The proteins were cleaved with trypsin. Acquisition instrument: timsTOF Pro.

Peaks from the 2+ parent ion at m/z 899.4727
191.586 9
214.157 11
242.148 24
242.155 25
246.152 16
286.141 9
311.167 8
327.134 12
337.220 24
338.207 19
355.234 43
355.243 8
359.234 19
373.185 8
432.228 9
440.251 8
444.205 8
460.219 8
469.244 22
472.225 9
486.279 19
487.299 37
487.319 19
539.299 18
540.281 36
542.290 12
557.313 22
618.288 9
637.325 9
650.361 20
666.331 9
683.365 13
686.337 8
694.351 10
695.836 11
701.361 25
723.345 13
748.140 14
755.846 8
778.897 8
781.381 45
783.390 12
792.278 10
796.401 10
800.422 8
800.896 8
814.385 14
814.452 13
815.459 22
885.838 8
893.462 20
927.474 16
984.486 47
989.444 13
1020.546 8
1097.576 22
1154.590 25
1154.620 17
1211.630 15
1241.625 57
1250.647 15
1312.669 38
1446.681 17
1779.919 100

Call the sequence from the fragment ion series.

Precursor: m/z 899.4727; charge: 2+; neutral mass: 1796.931 Da.

y series, C-terminal residue first, counted from water plus a proton (19.018):
y2 246.152: +227.134 = tentatively A + R, or L/I + N, or Q + V, order unknown
y3 359.234: +113.082 = L/I
y4 487.299: +128.065 = Q
y5 650.361: +163.062 = Y
y7 927.474: +277.113 = tentatively N + Y, order unknown
y8 984.486: +57.012 = G
y9 1097.576: +113.090 = L/I
y10 1154.590: +57.014 = G
y11 1241.625: +87.035 = S
y12 1312.669: +71.044 = A
Subtracting the last y ion from MH+: 485.27 = a gap of unknown composition

b ions read from the N-terminal end; the starting point is a proton (1.007):
b2 242.148: +241.141 = tentatively L/I + Q, order unknown
b3 355.234: +113.086 = L/I
b4 486.279: +131.045 = M
b5 557.313: +71.034 = A
b7 701.361: +144.048 = tentatively G + S, order unknown
b8 814.452: +113.091 = L/I

Partial sequence: [241.141]LMASGLG[277.113]YQL[227.134]. Mass does not tell L from I, so L stands for either.

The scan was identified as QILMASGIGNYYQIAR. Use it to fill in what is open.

241.141 = QI (calculated 241.143)
277.113 = NY (calculated 277.106)
227.134 = AR (calculated 227.138)
Whole peptide: calculated 1796.924 Da, measured 1796.931.

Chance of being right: 99%
Assigned peaks:
214.157  a2
242.148  b2
246.152  y2
327.134  int(YY)
337.220  b3-18
338.207  b3-17
355.234  b3
359.234  y3
469.244  b4-17
486.279  b4
487.299  y4
539.299  b5-18
540.281  b5-17
557.313  b5
650.361  y5
683.365  b7-18
701.361  b7
778.897  y14(2+)
796.401  y6-17
814.452  b8
927.474  y7
984.486  y8
1097.576  y9
1154.590  y10
1241.625  y11
1312.669  y12